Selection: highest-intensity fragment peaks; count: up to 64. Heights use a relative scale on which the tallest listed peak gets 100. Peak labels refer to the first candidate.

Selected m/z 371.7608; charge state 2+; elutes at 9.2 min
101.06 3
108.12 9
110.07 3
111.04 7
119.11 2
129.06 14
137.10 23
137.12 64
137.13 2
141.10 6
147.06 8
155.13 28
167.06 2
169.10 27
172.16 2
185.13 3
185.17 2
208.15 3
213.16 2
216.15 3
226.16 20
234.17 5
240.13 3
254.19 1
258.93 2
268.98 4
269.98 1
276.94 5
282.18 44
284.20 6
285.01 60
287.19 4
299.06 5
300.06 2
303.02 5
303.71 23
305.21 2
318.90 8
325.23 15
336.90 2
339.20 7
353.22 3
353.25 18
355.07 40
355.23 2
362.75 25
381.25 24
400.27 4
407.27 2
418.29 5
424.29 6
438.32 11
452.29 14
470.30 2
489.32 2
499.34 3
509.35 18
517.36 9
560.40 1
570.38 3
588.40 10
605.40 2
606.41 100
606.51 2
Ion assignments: 155.13 = y1+ +K(+8); 226.16 = y2+ +A; 325.23 = y3+ +V; 438.32 = y4+ +L; 509.35 = y5+ +A; 606.41 = y6+ +P; 303.71 = y6++; 234.17 = b2+ +K(+8)P; 305.21 = b3+ +A; 418.29 = b4+ +L; 517.36 = b5+ +V; 588.40 = b6+ +A; 137.12 = y1-H2O+; 208.15 = y2-H2O+; 287.19 = b3-H2O+; 560.40 = a6+; 282.18 = int. PAL; 284.20 = int. ALV; 355.23 = int. ALVA; 381.25 = int. PALV; 452.29 = int. PALVA
Candidates:
- K(+8)PALVAK(+8), 99%
Mods: a heavy SILAC label on K1 and a heavy SILAC label on K7; Elemental formula: C22[13C]12H63N5[15N]4O8; Calculated mass: 741.5084 Da; Mass error: -1.8 ppm; Intensity explained: 55%; Bonds covered: 6 of 6; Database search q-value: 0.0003; Precursor neutral mass: 741.507 Da

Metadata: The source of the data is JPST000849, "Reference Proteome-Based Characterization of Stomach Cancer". The analysed material came from Homo sapiens. Quantitative proteomic characterization of stomach (gastric) cancer cell lines using a SILAC-labelled reference proteome as an internal standard. Several gastric cancer cell lines (SNU-1, SNU-5, SNU-16, MKN-45, MKN-74) were analysed with replicates and peptide fractionation. Conditions of this sample: strain: SNU-1; material: cells; health: stomach cancer; fraction: fraction 7. The protease here was trypsin. The instrument was Q Exactive, and the fragmentation method was HCD.